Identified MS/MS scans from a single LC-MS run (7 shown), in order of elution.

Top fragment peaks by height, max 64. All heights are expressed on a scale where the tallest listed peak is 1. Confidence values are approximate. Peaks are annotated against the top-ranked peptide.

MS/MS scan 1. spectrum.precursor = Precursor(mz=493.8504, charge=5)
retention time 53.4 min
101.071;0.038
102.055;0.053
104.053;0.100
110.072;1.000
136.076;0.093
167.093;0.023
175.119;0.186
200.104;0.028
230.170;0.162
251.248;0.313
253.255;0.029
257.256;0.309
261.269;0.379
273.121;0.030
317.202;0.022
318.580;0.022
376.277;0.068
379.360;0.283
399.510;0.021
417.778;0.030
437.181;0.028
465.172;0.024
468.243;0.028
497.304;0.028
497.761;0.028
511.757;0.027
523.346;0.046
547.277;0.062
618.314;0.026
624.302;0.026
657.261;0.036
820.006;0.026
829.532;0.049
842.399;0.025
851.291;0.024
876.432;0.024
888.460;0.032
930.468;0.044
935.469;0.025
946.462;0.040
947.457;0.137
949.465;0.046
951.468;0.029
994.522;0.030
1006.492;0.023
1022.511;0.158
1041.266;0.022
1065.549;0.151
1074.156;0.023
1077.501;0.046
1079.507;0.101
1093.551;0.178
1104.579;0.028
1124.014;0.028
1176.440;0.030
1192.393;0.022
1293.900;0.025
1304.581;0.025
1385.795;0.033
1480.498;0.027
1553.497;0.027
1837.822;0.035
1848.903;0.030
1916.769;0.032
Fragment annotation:
- 175.119: y1 +R
- 1104.579: y7
- 618.314: y8++ +M
- 935.469: b5
- 468.243: b5++
- 1022.511: b6 +S
- 511.757: b6++
- 1093.551: b7 +A
- 547.277: b7++
- 273.121: y2-NH3
- 888.460: y5-NH3
- 497.304: b2-NH3
- 1065.549: a7
- 101.071: imm. Q
- 102.055: imm. E
- 104.053: imm. M
- 110.072: imm. H
- 136.076: imm. Y
- 230.170: intact tag
Possible sequences:
- [TMT6plex]-RQYEESAHMAQEEK[TMT6plex]DR, 0.90
Calculated monoisotopic mass: 2464.2171 Da

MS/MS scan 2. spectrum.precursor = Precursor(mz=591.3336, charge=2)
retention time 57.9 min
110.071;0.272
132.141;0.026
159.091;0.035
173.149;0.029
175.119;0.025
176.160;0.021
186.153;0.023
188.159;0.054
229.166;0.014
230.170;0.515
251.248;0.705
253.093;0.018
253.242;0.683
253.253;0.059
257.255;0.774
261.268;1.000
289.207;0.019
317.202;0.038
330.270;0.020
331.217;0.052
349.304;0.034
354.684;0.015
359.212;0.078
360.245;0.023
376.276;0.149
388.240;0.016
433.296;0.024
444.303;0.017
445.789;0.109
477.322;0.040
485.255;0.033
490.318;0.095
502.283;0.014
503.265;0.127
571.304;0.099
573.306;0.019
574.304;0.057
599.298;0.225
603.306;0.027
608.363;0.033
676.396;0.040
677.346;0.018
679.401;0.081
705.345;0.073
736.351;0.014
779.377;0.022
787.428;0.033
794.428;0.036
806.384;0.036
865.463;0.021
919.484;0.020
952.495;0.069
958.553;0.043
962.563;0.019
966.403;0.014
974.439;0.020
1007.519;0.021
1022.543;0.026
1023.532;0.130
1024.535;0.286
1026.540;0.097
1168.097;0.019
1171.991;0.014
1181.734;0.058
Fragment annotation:
- 376.276: y1 +K[TMT6plex]
- 477.322: y2 +T
- 608.363: y3 +M
- 679.401: y4 +A
- 794.428: y5 +D
- 865.463: y6 +A
- 317.202: b1 +[TMT6plex]-S
- 388.240: b2 +A
- 503.265: b3 +D
- 574.304: b4 +A
- 705.345: b5 +M
- 806.384: b6 +T
- 485.255: b3-H2O
- 289.207: a1
- 360.245: a2
- 677.346: a5
- 230.170: intact tag
Possible sequences:
- [TMT6plex]-SADAMTK[TMT6plex], 0.90
Calculated monoisotopic mass: 1180.6528 Da; Protein match: Synaptobrevin homolog YKT6 (MGAL_10B088148, A0A8B6HCS6)

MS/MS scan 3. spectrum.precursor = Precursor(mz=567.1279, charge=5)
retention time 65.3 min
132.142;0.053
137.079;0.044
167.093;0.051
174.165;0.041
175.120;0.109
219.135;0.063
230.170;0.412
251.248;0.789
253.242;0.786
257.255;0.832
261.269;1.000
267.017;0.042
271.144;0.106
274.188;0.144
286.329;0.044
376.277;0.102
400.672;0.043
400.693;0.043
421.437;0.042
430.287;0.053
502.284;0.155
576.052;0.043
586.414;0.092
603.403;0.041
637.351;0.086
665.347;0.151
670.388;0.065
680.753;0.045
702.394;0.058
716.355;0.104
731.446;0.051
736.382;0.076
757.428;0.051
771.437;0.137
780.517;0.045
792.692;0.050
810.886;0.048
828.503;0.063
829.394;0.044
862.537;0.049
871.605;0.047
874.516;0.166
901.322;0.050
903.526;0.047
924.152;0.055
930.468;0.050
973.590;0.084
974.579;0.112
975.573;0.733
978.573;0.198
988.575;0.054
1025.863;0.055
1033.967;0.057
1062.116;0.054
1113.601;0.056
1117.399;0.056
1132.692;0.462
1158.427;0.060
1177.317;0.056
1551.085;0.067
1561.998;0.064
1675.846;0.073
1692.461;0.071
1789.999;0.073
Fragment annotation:
- 175.120: y1 +R
- 274.188: y2 +V
- 670.388: y6
- 771.437: y7 +T
- 978.573: y13++
- 973.590: b8++
- 230.170: intact tag
Possible sequences:
- [TMT6plex]-EC[Carbamidomethyl]K[TMT6plex]PK[TMT6plex]EEK[TMT6plex]DTPVAEVR, 0.90
Calculated monoisotopic mass: 2830.6034 Da

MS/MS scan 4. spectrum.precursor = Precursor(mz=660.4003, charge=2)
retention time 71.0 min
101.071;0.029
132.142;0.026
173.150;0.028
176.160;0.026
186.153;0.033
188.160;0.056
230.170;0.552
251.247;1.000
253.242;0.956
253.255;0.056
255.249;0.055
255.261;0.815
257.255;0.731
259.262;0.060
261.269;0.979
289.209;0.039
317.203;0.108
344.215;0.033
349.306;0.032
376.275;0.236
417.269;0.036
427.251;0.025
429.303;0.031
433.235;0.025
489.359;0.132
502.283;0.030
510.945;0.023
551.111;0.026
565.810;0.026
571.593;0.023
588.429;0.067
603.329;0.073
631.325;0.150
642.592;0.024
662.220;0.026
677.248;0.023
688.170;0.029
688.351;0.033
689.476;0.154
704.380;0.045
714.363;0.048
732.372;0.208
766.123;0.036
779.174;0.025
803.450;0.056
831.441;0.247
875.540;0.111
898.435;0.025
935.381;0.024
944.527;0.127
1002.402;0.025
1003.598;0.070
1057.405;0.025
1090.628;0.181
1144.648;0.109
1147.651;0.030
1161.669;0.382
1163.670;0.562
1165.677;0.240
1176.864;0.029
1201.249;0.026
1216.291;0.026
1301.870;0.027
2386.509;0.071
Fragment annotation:
- 376.275: y1 +K[TMT6plex]
- 489.359: y2 +L
- 588.429: y3 +V
- 689.476: y4 +T
- 875.540: y6 +GE
- 1003.598: y7 +Q
- 317.203: b1 +[TMT6plex]-S
- 502.283: b3 +QG
- 631.325: b4 +E
- 732.372: b5 +T
- 831.441: b6 +V
- 944.527: b7 +L
- 427.251: b2-H2O
- 714.363: b5-H2O
- 289.209: a1
- 417.269: a2
- 603.329: a4
- 704.380: a5
- 803.450: a6
- 101.071: imm. Q
- 230.170: intact tag
Possible sequences:
- [TMT6plex]-SQGETVLK[TMT6plex], 0.99
Calculated monoisotopic mass: 1318.7862 Da; Protein match: Golgin subfamily B member 1 (MGAL_10B045670, A0A8B6HSS0)

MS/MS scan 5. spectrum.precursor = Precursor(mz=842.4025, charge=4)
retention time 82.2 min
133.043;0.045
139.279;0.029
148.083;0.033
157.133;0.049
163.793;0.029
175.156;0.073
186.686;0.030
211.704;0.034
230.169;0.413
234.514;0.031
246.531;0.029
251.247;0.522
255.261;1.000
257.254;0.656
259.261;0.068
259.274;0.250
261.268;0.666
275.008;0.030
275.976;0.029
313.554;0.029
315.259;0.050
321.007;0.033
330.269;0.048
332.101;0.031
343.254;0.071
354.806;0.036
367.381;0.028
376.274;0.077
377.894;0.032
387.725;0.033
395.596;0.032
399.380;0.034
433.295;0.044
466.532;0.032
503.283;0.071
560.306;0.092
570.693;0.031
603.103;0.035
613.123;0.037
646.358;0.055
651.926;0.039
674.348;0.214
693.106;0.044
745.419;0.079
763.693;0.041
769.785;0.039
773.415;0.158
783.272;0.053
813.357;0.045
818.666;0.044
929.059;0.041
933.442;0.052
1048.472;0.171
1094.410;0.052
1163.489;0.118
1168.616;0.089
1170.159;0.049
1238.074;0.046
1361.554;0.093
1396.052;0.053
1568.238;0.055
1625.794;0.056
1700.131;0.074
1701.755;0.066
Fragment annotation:
- 376.274: y1 +K[TMT6plex]
- 1168.616: y5
- 343.254: b1 +[TMT6plex]-I
- 503.283: b2 +C[Carbamidomethyl]
- 560.306: b3 +G
- 674.348: b4 +N
- 773.415: b5 +V
- 933.442: b6 +C[Carbamidomethyl]
- 1048.472: b7 +D
- 1163.489: b8 +D
- 1361.554: b10-CH4SO
- 315.259: a1
- 745.419: a5
- 133.043: imm. C(cam)
- 230.169: intact tag
Possible sequences:
- [TMT6plex]-IC[Carbamidomethyl]GNVC[Carbamidomethyl]DDM[Oxidation]DGTEK[TMT6plex]EC[Carbamidomethyl]DC[Carbamidomethyl]K[TMT6plex]K[TMT6plex], 0.99
Calculated monoisotopic mass: 3365.5841 Da; Protein match: Uncharacterized protein (MGAL_10B083169, A0A8B6CU91)

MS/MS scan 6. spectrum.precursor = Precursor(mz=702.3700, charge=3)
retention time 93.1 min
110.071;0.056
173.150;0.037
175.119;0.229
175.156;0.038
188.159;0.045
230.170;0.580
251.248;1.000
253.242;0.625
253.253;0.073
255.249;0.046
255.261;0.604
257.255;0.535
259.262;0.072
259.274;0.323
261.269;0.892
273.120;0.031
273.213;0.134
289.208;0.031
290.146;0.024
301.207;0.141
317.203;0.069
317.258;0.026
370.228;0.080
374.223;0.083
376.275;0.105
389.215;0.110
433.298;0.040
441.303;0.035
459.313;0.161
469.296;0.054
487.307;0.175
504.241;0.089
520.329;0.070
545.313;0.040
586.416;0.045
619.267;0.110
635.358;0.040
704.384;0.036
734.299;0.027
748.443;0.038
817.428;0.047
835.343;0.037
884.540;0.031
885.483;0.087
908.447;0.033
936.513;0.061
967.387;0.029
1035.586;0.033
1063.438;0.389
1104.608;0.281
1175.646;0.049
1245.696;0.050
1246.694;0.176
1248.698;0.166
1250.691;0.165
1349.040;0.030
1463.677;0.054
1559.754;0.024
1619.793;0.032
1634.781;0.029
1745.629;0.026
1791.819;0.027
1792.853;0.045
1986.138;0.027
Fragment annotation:
- 175.119: y1 +R
- 290.146: y2 +D
- 389.215: y3 +V
- 504.241: y4 +D
- 619.267: y5 +D
- 734.299: y6 +D
- 835.343: y7 +T
- 1063.438: y9 +PM
- 317.203: b1 +[TMT6plex]-S
- 374.223: b2 +G
- 487.307: b3 +L
- 273.120: y2-NH3
- 469.296: b3-H2O
- 289.208: a1
- 459.313: a3
- 230.170: intact tag
Possible sequences:
- [TMT6plex]-SGLPTK[TMT6plex]PMTDDDVDR, 0.99
Calculated monoisotopic mass: 2104.0876 Da; Protein match: Coatomer subunit beta (MGAL_10B014351, A0A8B6F1F4)

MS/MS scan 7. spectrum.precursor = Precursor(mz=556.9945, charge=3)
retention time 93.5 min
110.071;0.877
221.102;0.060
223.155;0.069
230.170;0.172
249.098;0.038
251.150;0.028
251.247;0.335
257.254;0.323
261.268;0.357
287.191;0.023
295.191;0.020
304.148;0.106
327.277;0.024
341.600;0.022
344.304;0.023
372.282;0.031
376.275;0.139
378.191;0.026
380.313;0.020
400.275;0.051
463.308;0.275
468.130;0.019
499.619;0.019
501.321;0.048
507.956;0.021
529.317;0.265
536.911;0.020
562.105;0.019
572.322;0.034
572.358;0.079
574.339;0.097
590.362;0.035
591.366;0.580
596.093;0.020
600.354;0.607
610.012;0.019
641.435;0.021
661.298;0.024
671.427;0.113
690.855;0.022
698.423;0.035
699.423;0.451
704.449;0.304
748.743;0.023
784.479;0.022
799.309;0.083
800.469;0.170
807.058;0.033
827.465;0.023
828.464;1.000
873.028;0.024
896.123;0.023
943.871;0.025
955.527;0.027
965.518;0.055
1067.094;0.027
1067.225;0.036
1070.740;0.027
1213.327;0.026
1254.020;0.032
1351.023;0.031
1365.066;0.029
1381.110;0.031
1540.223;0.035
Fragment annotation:
- 376.275: y1 +K[TMT6plex]
- 463.308: y2 +S
- 591.366: y3 +Q
- 704.449: y4 +I
- 287.191: b1 +[TMT6plex]-G
- 400.275: b2 +L
- 529.317: b3 +E
- 600.354: b4 +A
- 699.423: b5 +V
- 828.464: b6 +E
- 965.518: b7 +H
- 223.155: y2-H2O++
- 574.339: y3-NH3
- 372.282: a2
- 501.321: a3
- 572.358: a4
- 671.427: a5
- 800.469: a6
- 251.150: internal HI
- 110.071: imm. H
- 230.170: intact tag
Possible sequences:
- [TMT6plex]-GLEAVEHIQSK[TMT6plex], 0.99
Calculated monoisotopic mass: 1667.9612 Da; Protein match: P-type Ca(2+) transporter (MGAL_10B007397, A0A8B6GRE3)

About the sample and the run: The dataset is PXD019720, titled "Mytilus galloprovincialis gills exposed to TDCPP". Biological source: Mytilus galloprovincialis. Conditions of this sample: run type: fraction series; material: gills; mixed conditions: control, solvent control (acetone) and TDCPP 10 µg/L at 7 and 28 days; extract: high pH reversed-phase peptide fraction; fraction: fraction 4. enzyme=trypsin. MS/MS acquired on LTQ Orbitrap Elite.